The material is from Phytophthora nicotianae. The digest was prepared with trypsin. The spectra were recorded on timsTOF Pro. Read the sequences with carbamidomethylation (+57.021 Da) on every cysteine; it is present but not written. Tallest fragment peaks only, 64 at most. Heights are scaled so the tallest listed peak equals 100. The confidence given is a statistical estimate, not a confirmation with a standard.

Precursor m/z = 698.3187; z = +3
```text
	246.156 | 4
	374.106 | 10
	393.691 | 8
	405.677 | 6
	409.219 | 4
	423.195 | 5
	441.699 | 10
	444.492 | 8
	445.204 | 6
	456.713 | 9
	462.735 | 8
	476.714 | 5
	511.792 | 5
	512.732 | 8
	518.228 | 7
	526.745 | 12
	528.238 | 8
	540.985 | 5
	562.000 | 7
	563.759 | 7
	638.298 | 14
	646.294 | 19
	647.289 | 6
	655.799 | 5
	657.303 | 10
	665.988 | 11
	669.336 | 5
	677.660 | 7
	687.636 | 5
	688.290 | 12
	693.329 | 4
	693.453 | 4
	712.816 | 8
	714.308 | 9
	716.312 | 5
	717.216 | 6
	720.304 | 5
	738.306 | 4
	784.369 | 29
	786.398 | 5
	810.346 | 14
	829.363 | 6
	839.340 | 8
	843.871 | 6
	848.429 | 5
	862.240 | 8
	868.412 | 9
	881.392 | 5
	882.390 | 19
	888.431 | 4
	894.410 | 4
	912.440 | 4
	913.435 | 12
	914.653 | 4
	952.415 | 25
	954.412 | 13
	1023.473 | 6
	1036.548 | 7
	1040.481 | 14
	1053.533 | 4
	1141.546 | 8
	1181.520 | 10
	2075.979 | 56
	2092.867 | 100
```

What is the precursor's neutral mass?
Take the m/z, subtract 1.00728, multiply what remains by 3, and you get 2091.934 Da.

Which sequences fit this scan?
IM[Oxidation]RDDYAATQQDM[Oxidation]LYAR
Est. probability: 99%
Runners-up: none

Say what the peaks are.
y2 at 246.156 | b6^2+ at 405.677 | y3 at 409.219 | y7^2+ at 456.713 | b8^2+ at 476.714 | b9-H2O^2+ at 518.228 | b11-H2O^2+ at 646.294 | b5 at 647.289 | y5 at 669.336 | b12^2+ at 712.816 | y6 at 784.369 | b6 at 810.346 | y7-CH4SO at 848.429 | b7 at 881.392 | y7-H2O at 894.410 | y7 at 912.440 | b8 at 952.415 | y8-NH3 at 1023.473 | y8 at 1040.481 | y9 at 1141.546 | b10 at 1181.520

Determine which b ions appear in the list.
b5, b6, b7, b8, b10 and b12.

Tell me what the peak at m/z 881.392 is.
m/z 881.392 is b7: the first 7 residues (IMRDDYA), charge 1+.

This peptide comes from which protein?
G-protein alpha subunit 1 (AM587_10017707, A0A0W8AZ82), residues 161 to 177 (shared; other genes: 3).